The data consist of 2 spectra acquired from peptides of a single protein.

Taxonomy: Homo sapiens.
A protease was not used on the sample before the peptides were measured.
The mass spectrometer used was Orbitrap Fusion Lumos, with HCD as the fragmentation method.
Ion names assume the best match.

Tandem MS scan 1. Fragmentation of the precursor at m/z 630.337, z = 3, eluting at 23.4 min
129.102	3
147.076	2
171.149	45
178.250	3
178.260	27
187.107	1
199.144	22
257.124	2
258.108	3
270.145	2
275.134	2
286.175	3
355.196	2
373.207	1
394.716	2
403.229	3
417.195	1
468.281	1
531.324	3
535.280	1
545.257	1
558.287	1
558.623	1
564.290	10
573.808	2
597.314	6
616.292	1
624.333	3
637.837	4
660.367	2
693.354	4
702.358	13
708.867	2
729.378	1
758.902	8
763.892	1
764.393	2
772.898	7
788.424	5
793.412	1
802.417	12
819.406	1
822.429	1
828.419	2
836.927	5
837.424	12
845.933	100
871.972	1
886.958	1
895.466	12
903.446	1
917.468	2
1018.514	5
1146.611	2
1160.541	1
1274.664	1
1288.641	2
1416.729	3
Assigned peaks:
147.076: y_1 +Q
275.134: y_2 +Q
403.229: y_3 +K
531.324: y_4 +K
660.367: y_5 +E
788.424: y_7 +GA
394.716: y_7^2
917.468: y_8 +E
1018.514: y_9 +T
1146.611: y_10 +K
573.808: y_10^2
1274.664: y_11 +Q
637.837: y_11^2
702.358: y_12^2 +E
758.902: y_13^2 +I
802.417: y_14^2 +S
535.280: y_14^3
845.933: y_15^2 +S
564.290: y_15^3
895.466: y_16^2 +V
597.314: y_16^3
199.144: b_2 +VV
286.175: b_3 +S
373.207: b_4 +S
871.972: b_16^2
257.124: y_2-18
258.108: y_2-17
693.354: y_12-18^2
793.412: y_14-18^2
836.927: y_15-18^2
837.424: y_15-17^2
886.958: y_16-17^2
355.196: b_4-18
468.281: b_5-18
171.149: a_2
624.333: p-18^3
187.107: int. VS
417.195: int. SSIE
Proposed peptide: VVSSIEQKTEGAEKKQQ
Probability correct: 0.99
Could also be: none

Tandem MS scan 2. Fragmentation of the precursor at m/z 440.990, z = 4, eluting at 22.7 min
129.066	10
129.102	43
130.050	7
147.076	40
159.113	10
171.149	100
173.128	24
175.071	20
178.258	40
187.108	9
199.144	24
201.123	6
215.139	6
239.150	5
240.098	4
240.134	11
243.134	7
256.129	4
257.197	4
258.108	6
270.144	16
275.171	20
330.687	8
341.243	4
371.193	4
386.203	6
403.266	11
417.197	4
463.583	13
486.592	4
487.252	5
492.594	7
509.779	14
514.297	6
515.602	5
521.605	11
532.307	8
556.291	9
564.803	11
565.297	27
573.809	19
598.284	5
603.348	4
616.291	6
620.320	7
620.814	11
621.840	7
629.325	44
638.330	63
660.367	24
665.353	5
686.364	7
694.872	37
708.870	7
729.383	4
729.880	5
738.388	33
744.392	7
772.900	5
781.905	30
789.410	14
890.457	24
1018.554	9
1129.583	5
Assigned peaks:
147.076: y_1 +Q
275.171: y_2 +K
403.266: y_3 +K
532.307: y_4 +E
603.348: y_5 +A
660.367: y_6 +G
330.687: y_6^2
789.410: y_7 +E
890.457: y_8 +T
1018.554: y_9 +K
509.779: y_9^2
573.809: y_10^2 +Q
638.330: y_11^2 +E
694.872: y_12^2 +I
463.583: y_12^3
738.388: y_13^2 +S
492.594: y_13^3
781.905: y_14^2 +S
521.605: y_14^3
199.144: b_2 +VV
129.066: y_1-18
130.050: y_1-17
514.297: y_4-18
386.203: y_7-18^2
1129.583: y_10-17
564.803: y_10-18^2
565.297: y_10-17^2
629.325: y_11-18^2
686.364: y_12-17^2
729.383: y_13-18^2
729.880: y_13-17^2
772.900: y_14-18^2
171.149: a_2
159.113: int. VS-28
173.128: int. SI-28
175.071: int. SS
187.108: int. VS
201.123: int. SI
215.139: int. IE-28
240.098: int. EQ-18
243.134: int. IE
257.197: int. KK
258.108: int. EQ
371.193: int. IEQ
417.197: int. SSIE
487.252: int. EQKT
Proposed peptide: VVSSIEQKTEGAEKKQ
Probability correct: 0.99
Could also be: none

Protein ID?
14-3-3 protein zeta/delta (YWHAZ, P63104).

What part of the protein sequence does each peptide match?
VVSSIEQKTEGAEKKQ (61-76), VVSSIEQKTEGAEKKQQ (61-77).

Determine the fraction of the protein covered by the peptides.
17 of 245 amino acid residues (7%).